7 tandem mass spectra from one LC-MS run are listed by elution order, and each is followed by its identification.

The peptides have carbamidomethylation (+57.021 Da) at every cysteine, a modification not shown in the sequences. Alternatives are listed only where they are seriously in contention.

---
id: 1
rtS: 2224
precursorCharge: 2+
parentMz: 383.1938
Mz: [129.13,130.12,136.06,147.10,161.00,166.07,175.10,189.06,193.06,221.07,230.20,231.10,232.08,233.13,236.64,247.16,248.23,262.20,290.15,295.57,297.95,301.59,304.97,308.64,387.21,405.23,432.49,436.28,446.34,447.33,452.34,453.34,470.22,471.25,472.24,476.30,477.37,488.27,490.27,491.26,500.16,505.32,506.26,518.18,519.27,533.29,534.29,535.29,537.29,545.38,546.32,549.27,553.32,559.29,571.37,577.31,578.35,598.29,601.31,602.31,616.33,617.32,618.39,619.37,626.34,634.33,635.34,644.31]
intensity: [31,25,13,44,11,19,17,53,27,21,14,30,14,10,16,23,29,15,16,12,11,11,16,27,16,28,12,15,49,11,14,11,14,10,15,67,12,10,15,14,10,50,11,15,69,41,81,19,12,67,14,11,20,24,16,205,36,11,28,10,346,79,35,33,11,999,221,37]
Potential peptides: {"MGTDITK": "very strong"}
Modified residues: none | Calculated monoisotopic mass: 764.3738 Da | Residues the ladder does not order: none
Identified fragments:
634.33 y6
616.33 y6-H2O
635.34 y6 13C
577.31 y5
476.30 y4
189.06 b2
147.10 y1
578.35 y5 13C
129.13 y1-H2O
231.10 y2-NH3
248.23 y2
601.31 b6-H2O
405.23 b4
559.29 y5-H2O
477.37 y4 13C
602.31 b6-H2O 13C

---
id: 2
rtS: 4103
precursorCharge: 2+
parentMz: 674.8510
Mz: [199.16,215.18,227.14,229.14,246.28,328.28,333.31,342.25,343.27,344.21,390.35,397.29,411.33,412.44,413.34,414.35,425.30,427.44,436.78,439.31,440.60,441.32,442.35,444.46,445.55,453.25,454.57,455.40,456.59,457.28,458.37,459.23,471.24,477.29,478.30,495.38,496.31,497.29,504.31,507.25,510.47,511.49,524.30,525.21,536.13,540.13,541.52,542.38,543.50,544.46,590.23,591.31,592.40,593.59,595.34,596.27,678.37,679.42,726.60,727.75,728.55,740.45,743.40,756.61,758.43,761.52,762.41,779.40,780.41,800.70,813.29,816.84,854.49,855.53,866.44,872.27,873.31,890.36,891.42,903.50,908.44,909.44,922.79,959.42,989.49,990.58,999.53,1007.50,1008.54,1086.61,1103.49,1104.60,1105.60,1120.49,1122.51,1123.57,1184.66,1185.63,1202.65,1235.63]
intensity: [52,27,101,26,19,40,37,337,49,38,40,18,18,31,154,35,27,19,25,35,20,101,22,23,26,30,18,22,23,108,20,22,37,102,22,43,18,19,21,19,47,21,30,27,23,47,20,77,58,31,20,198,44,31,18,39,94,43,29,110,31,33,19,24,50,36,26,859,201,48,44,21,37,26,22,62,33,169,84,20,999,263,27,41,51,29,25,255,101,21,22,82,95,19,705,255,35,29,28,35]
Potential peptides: {"LLDVETSNSGSVK": "very strong"}
Modified residues: none | Calculated monoisotopic mass: 1347.6882 Da | Residues the ladder does not order: none
Identified fragments:
908.44 y9
779.40 y8
1122.51 y11
342.25 b3
909.44 y9 13C
1007.50 y10
1123.57 y11 13C
780.41 y8 13C
591.31 y6
890.36 y9-H2O
413.34 a4
477.29 y5
1008.54 y10 13C
441.32 b4
227.14 b2
1105.60 y11-NH3
678.37 y7
1104.60 y11-H2O
542.38 a5
199.16 a2
989.49 y10-H2O
758.43 b7
592.40 y6 13C
679.42 y7 13C
959.42 b9
333.31 y3
854.49 b8-H2O
1184.66 b12-H2O
1235.63 y12
740.45 b7-H2O
1202.65 b12
229.14 y2-NH3
999.53 b10-NH3
442.35 b4 13C
1103.49 b11
459.23 y5-H2O
478.30 y5 13C
504.31 y10^2
246.28 y2

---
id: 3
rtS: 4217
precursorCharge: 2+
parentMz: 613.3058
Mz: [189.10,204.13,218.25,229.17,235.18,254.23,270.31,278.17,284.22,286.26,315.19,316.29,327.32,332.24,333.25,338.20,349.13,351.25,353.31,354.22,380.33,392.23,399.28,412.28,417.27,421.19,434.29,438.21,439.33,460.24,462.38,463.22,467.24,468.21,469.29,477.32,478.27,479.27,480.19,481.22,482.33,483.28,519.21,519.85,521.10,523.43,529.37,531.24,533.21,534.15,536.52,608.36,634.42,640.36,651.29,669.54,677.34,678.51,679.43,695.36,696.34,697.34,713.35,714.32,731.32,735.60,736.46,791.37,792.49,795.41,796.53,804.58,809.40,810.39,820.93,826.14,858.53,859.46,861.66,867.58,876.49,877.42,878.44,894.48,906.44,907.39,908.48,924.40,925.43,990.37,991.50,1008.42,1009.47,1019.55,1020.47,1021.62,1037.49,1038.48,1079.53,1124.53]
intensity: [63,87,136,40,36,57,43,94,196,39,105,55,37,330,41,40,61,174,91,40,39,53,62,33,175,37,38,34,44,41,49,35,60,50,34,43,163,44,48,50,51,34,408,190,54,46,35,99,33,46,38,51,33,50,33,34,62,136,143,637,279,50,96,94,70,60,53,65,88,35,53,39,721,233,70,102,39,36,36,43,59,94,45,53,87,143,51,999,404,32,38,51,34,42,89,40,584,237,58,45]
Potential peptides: {"TSLDNSLYNAK": "very strong"}
Modified residues: none | Calculated monoisotopic mass: 1224.5986 Da | Residues the ladder does not order: none
Identified fragments:
924.40 y8
809.40 y7
695.36 y6
1037.49 y9
519.21 y9^2
925.43 y8 13C
332.24 y3
696.34 y6 13C
1038.48 y9 13C
810.39 y7 13C
284.22 b3-H2O
417.27 b4
478.27 y4-NH3
907.39 y8-NH3
218.25 y2
315.19 y3-NH3
531.24 b5
713.35 b7-H2O
877.42 b8-NH3
1020.47 y9-NH3
906.44 y8-H2O
731.32 b7
791.37 y7-H2O
189.10 b2
677.34 y6-H2O
399.28 b4-H2O
876.49 b8-H2O
1079.53 b10
894.48 b8
1008.42 b9
908.48 y8-NH3 13C
608.36 y5
878.44 b8-NH3 13C
1124.53 y10
479.27 y4-NH3 13C
1019.55 y9-H2O
1021.62 y9-NH3 13C
991.50 b9-NH3
1009.47 b9 13C
990.37 b9-H2O

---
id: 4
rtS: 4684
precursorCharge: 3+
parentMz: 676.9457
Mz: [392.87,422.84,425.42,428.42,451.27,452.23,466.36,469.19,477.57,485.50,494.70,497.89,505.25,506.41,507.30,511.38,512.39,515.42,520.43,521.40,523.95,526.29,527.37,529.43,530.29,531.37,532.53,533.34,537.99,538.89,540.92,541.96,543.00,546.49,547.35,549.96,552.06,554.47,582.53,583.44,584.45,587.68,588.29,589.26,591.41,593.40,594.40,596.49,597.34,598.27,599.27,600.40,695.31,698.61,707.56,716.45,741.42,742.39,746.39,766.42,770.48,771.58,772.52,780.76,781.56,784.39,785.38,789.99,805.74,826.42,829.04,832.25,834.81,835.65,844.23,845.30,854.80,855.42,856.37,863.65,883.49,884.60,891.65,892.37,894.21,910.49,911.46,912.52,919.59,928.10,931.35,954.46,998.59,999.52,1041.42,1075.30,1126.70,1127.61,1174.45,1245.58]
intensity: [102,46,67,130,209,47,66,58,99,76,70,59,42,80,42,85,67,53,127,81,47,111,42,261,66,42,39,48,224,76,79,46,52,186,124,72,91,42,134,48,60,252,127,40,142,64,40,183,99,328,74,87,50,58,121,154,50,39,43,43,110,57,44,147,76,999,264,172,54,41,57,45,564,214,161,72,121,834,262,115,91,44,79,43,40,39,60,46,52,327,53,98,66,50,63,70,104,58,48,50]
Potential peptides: {"SHDGNM(ox)GESGSVAWM(ox)FER": "very strong"}
Modified residues: oxidation on M6 and oxidation on M15 | Calculated monoisotopic mass: 2027.8102 Da | Residues the ladder does not order: S1-E8
Identified fragments:
784.39 y5
855.42 y6
598.27 y4
928.10 b17^2
785.38 y5 13C
856.37 y6 13C
529.43 b11-H2O^2
587.68 b12^2
451.27 y3
789.99 b15^2
844.23 b8
716.45 b14^2
428.42 y6^2
707.56 b14-H2O^2
863.65 b16^2
392.87 y5^2
954.46 y7
599.27 y4 13C
494.70 b10^2
593.40 y10^2
1041.42 y8
931.35 b9
1245.58 b13
1174.45 b12
452.23 y3 13C

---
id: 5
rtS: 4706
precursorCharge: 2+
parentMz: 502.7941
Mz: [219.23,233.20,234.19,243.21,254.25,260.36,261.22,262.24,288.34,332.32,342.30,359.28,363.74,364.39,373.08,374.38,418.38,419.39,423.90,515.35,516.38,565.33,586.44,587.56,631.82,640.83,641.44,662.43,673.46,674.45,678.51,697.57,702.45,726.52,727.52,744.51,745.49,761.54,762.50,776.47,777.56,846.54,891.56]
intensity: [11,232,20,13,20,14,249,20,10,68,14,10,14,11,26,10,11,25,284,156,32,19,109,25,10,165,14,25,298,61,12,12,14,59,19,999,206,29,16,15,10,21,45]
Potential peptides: {"LFASAPASLK": "very strong"}
Modified residues: none | Calculated monoisotopic mass: 1003.5702 Da | Residues the ladder does not order: A7-S8, L9-K10
Identified fragments:
744.51 y8
673.46 y7
261.22 b2
233.20 a2
745.49 b8
515.35 y5
586.44 y6
332.32 b3
674.45 y7 13C
726.52 y8-H2O
891.56 y9
516.38 y5 13C
373.08 y8^2
587.56 y6 13C
419.39 b4
418.38 y4

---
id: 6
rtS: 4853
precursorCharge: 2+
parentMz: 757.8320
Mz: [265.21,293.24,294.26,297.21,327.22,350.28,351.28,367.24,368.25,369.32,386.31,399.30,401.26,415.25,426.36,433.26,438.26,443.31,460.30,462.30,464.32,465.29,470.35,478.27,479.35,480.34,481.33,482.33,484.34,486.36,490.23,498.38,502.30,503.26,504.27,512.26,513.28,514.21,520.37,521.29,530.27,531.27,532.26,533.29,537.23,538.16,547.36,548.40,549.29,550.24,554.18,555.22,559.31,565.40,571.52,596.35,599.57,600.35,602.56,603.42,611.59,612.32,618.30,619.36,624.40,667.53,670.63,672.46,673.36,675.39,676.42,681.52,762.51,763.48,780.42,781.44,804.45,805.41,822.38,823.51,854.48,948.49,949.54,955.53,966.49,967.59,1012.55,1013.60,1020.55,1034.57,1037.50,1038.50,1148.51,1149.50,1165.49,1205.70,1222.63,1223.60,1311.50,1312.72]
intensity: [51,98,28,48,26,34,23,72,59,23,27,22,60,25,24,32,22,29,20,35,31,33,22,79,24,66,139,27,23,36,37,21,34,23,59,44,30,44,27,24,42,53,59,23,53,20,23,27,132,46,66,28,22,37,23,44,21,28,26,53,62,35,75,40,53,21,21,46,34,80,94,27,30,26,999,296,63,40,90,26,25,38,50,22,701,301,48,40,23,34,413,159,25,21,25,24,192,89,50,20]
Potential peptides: {"YEGQAWSPDNYGK": "very strong"}
Modified residues: none | Calculated monoisotopic mass: 1513.6474 Da | Residues the ladder does not order: Y1-E2, G12-K13
Identified fragments:
780.42 y7
966.49 y8
1037.50 y9
967.59 y8 13C
781.44 y7 13C
1222.63 y11
1038.50 y9 13C
481.33 y4
549.29 b5
293.24 b2
676.42 y12^2 or y6-NH3
822.38 b7
1223.60 y11 13C
675.39 y6-H2O
478.27 b4
367.24 y3
804.45 b7-H2O
532.26 b5-NH3
531.27 b5-H2O
265.21 a2
1311.50 b11
550.24 b5 13C
596.35 y5
948.49 y8-H2O
1034.57 b9
464.32 y4-NH3
482.33 y4 13C
823.51 b7 13C
1165.49 y10
479.35 b4 13C
533.29 b5-NH3 13C
460.30 b4-H2O

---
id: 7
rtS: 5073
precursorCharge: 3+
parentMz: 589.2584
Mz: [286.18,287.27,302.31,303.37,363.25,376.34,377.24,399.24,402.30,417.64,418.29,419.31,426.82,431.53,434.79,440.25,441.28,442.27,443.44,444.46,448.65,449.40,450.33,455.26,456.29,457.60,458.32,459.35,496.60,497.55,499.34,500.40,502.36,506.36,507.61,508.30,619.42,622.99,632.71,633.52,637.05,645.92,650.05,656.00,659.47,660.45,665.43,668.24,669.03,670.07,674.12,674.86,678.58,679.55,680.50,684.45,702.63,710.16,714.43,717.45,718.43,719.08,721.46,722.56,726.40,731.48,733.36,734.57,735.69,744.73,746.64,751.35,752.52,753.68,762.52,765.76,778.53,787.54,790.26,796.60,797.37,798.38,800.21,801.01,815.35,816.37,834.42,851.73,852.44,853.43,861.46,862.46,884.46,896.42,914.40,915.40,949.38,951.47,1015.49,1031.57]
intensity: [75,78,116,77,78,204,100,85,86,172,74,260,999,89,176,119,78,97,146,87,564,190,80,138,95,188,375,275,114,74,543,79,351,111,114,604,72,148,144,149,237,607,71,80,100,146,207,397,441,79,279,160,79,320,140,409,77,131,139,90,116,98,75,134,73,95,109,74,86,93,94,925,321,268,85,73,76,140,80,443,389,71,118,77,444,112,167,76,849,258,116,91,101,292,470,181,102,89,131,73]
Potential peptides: {"NEHFDATVTCDGPFR": "very strong"}
Modified residues: only the fixed ones | Calculated monoisotopic mass: 1764.7526 Da | Residues the ladder does not order: N1-T7, C10-D11, P13-F14
Identified fragments:
426.82 y7^2
751.35 y6
852.44 y7
645.92 b11^2
508.30 b9^2
499.34 b9-H2O^2
914.40 b8
815.35 b7
796.60 b14^2
752.52 y6 13C
896.42 b8-H2O
419.31 y3
853.43 y7 13C
376.34 y6^2
915.40 b8 13C
1015.49 b9
816.37 b7 13C
733.36 y6-H2O
951.47 y8
363.25 b3-H2O

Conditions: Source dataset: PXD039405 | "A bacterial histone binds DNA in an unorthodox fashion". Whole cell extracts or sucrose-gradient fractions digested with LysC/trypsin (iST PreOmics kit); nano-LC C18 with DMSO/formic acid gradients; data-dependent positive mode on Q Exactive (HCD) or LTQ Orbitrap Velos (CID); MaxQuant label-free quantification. Recorded for this sample: organism: Bdellovibrio bacteriovorus; material: cells; extract: sucrose gradient top fraction (soluble cytosolic proteins); method: LTQ Orbitrap Velos, CID, 120 min stepped gradient. The protein sample was treated with trypsin for digestion. Fragmented using CID. The fragment scans are low resolution (about ±0.5 m/z).